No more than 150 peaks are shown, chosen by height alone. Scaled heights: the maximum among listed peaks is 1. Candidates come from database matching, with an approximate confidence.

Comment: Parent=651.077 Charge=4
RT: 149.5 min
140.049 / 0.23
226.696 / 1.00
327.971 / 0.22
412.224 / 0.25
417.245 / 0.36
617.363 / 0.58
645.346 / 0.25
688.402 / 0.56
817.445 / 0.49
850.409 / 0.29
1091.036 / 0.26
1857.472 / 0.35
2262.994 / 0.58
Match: VPQSVVDEEDSGLQSTLEASLELR [60%]
Precursor neutral mass: 2600.279 Da
Identified fragments: b4 at 412.22, y3 at 417.25, y5 at 617.36, y6 at 688.40, y7 at 817.45

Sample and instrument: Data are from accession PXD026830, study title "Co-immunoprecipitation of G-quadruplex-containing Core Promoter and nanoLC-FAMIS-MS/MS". The sample was taken from Homo sapiens. The sample: strain: HEK293T; material: nuclear extract; extract: pull-down with biotinylated G4-containing core promoter DNA; treatment: TMPyP4; dose: 20 µM. The proteins were cleaved with trypsin. Mass spectrometer: Orbitrap Exploris 480. Fragmentation method: HCD.